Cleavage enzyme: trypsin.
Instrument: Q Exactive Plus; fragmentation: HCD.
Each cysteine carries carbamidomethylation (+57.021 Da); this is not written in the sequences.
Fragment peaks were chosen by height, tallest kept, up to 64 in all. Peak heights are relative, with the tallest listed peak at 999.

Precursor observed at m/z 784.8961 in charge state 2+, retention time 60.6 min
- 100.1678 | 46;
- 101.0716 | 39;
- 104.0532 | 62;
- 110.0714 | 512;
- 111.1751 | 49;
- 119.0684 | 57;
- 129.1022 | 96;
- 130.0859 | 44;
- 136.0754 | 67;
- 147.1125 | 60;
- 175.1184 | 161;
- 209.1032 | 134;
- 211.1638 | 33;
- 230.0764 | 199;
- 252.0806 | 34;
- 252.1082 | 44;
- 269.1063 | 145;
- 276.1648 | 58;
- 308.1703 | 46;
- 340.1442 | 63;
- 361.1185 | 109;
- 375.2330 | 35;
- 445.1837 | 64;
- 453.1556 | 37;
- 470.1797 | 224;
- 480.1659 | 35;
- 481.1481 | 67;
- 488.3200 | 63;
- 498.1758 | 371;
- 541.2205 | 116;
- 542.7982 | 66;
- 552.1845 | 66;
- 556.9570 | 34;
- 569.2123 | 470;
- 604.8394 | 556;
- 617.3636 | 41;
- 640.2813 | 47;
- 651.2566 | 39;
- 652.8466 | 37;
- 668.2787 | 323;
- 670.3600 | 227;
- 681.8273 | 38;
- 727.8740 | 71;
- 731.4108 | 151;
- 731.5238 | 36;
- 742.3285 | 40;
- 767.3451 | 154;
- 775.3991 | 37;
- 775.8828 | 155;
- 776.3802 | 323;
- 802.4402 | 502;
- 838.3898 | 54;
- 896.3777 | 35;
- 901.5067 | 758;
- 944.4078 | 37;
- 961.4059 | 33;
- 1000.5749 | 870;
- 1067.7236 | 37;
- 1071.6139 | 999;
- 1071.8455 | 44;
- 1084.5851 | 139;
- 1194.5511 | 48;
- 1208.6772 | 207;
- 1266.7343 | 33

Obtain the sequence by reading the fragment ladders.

Taking the precursor at m/z 784.8961 with its charge of 2+, we get a neutral mass of 1567.778 Da.

Start at 19.018 (water plus a proton) and follow the y series from the C-terminus:
y1 175.1184: +156.1006 = R
y2 276.1648: +101.0464 = T
y3 375.2330: +99.0682 = V
y4 488.3200: +113.0870 = L/I
y5 617.3636: +129.0436 = E
y6 731.4108: +114.0472 = N
y7 802.4402: +71.0294 = A
y8 901.5067: +99.0665 = V
y9 1000.5749: +99.0682 = V
y10 1071.6139: +71.0390 = A
y11 1208.6772: +137.0633 = H
Subtract the last y ion from the whole peptide (MH+): 360.11 = an unresolved gap

Reading from the N-terminal end, the b series starts at a proton (1.007):
b2 230.0764: +229.0691 = possibly D + N (order not shown)
b3 361.1185: +131.0421 = M
b4 498.1758: +137.0573 = H
b5 569.2123: +71.0365 = A
b6 668.2787: +99.0664 = V
b7 767.3451: +99.0664 = V
b8 838.3898: +71.0447 = A
b(n) 1194.5511: +356.1613 = an unresolved gap
Delta (MH+ - H2O - last b): 356.22 = an unresolved gap

Together the steps give (229.0691 Da)MHAVVANELVTR, with each open stretch written as its mass. Mass does not tell L from I, so L stands for either.

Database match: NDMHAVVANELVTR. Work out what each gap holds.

229.0691 Da is ND, whose residues add up to 229.070.
Whole peptide: calculated 1567.778 Da, measured 1567.778.

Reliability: very high
Assigned peaks: 104.0532 [imm M]; 110.0714 [imm H]; 175.1184 [y1]; 209.1032 [int. HA]; 230.0764 [b2]; 269.1063 [int. MH]; 276.1648 [y2]; 308.1703 [int. HAV]; 340.1442 [int. MHA]; 361.1185 [b3]; 375.2330 [y3]; 470.1797 [a4]; 480.1659 [b4-H2O]; 481.1481 [b4-NH3]; 488.3200 [y4]; 498.1758 [b4]; 541.2205 [a5]; 552.1845 [b5-NH3]; 569.2123 [b5]; 604.8394 [y11(2+)]; 617.3636 [y5]; 640.2813 [a6]; 651.2566 [b6-NH3]; 668.2787 [b6]; 670.3600 [y12(2+)]; 727.8740 [y13(2+)]; 731.4108 [y6]; 767.3451 [b7]; 775.8828 [precursor-H2O(2+)]; 776.3802 [precursor-NH3(2+)]; 802.4402 [y7]; 838.3898 [b8]; 901.5067 [y8]; 1000.5749 [y9]; 1071.6139 [y10]; 1194.5511 [b11]; 1208.6772 [y11]